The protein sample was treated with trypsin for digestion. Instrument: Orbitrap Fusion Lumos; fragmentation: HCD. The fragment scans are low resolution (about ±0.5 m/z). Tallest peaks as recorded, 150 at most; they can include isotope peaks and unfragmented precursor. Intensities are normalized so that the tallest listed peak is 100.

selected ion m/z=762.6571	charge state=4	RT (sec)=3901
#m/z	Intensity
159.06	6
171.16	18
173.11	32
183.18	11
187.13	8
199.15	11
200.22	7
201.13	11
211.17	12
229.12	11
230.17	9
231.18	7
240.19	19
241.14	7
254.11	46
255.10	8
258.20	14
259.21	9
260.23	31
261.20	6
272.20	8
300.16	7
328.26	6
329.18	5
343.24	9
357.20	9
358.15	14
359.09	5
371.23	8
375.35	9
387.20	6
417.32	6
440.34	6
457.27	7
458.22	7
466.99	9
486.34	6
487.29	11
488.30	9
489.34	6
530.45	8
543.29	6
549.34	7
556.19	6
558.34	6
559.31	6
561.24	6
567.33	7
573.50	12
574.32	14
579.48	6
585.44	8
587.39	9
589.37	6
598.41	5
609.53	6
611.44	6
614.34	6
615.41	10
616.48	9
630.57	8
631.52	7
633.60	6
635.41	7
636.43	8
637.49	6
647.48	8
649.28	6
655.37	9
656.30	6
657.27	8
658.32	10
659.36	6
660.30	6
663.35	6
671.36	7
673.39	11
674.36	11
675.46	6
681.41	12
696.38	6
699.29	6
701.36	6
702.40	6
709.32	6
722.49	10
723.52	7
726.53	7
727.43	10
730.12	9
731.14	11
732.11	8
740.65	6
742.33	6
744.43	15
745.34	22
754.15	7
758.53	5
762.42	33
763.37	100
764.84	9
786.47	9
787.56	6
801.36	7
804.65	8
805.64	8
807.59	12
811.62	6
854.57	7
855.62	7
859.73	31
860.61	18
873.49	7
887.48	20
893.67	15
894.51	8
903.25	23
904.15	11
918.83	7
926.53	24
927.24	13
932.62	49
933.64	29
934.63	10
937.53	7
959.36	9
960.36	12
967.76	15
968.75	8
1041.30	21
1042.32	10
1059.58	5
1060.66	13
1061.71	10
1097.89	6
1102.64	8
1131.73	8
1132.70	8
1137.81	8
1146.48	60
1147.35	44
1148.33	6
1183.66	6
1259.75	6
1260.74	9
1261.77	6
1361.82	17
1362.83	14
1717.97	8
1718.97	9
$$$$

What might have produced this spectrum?
ATVVEEKPLFESPC(cam)VTEAKPLSFLDLK [high, 99%]

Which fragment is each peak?
260.23: y2, 375.35: y3, 488.30: y4, 635.41: y5, 722.49: y6, 932.62: y8, 466.99: y8(2+), 1060.66: y9, 1131.73: y10, 1260.74: y11, 1361.82: y12, 731.14: y13(2+), 1717.97: y15, 859.73: y15(2+), 903.25: y16(2+), 967.76: y17(2+), 1041.30: y18(2+), 1146.48: y20(2+), 926.53: y24(3+), 173.11: b2, 272.20: b3, 371.23: b4, 854.57: b8, 254.11: b3-H2O, 959.36: b17(2+) or y25(3+), 933.64: y8 iso1, 1061.71: y9 iso1, 1261.77: y11 iso1, 1362.83: y12 iso1, 1718.97: y15 iso1

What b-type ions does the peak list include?
b2, b3, b4 and b8.

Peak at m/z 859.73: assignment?
The peak at m/z 859.73 is the ion y15(2+), which here means the last 15 residues (PCVTEAKPLSFLDLK), charge 2+.

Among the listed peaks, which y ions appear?
y2, y3, y4, y5, y6, y8, y9, y10, y11, y12, y13, y15, y16, y17, y18, y20 and y24.

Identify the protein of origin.
Pentacotripeptide-repeat region of PRORP domain-containing protein (Tb11.02.5120, Q384U4), residues 206 to 232.